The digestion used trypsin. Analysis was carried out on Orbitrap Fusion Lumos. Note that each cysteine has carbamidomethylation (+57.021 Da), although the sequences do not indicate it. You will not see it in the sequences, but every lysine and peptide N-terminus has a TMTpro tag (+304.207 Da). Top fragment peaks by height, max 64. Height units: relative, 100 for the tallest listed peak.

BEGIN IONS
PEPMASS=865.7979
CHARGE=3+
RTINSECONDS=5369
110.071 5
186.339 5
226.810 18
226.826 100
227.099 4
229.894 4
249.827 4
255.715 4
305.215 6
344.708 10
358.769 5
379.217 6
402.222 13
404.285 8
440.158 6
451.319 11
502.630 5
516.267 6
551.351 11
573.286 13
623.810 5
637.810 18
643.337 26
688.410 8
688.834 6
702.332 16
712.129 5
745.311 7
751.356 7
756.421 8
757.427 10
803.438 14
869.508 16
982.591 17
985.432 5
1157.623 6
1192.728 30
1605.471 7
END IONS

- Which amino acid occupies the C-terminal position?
  That is arginine (R).

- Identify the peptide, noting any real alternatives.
  #1 VFHS[Formyl]PMNEEPLLLIPEELR, high

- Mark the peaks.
  - 1192.728: y10
- 643.337: y5
- 637.810: b8^2
- 982.591: y8
- 702.332: b9^2
- 869.508: y7
- 803.438: b4
- 402.222: b4^2
- 573.286: b7^2
- 551.351: b2
- 344.708: b3^2
- 688.410: b3
- 404.285: b1
- 756.421: y6
- 516.267: b6^2
- 305.215: whole tag
- 110.071: imm(H)

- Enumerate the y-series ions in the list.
  y5, y6, y7, y8 and y10.